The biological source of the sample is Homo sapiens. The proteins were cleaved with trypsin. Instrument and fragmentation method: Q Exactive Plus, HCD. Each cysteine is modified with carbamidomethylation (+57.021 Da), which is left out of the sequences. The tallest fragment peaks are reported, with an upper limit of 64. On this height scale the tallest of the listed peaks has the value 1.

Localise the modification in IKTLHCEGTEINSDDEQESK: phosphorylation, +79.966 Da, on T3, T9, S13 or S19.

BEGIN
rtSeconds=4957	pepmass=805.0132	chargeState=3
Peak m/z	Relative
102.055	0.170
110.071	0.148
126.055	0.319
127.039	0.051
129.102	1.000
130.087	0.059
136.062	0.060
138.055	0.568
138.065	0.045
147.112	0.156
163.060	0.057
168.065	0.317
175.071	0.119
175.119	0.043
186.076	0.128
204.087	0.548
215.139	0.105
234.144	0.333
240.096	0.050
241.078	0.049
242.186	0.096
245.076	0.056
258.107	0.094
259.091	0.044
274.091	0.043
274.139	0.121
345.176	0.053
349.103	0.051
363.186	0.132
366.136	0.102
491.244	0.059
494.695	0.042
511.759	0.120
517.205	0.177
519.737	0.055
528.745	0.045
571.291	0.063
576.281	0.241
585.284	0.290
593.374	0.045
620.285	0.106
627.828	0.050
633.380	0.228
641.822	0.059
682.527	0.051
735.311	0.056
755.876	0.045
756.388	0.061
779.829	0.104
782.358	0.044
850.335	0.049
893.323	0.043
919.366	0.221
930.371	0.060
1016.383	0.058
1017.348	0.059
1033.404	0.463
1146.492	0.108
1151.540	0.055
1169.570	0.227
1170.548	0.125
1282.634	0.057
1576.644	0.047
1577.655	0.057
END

Answer: S13 (IKTLHCEGTEINS[Phospho]DDEQESK). The signal assigned to b10++ at 585.284, b11++ at 641.822 and b10 at 1169.570 is compatible with S13 and not with T9. y2 at 234.144, y3 at 363.186 and y5 at 620.285: consistent with S13, not with S19. b10++ at 585.284, b11++ at 641.822 and b10 at 1169.570 can be explained by S13 but not by T3.

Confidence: almost certain, 99%
Peak labels:
102.055: immonium E
110.071: immonium H
129.102: y1-H2O
130.087: y1-NH3
147.112: y1
234.144: y2
242.186: b2
345.176: y3-H2O
363.186: y3
491.244: y4
511.759: b9-H2O++
517.205: y9-H3PO4++
576.281: b10-H2O++
585.284: b10++
593.374: b5
620.285: y5
641.822: b11++
735.311: y6
850.335: y7
919.366: y8-H3PO4
930.371: y16-H3PO4++
1017.348: y8
1033.404: y9-H3PO4
1146.492: y10-H3PO4
1151.540: b10-H2O
1169.570: b10
1282.634: b11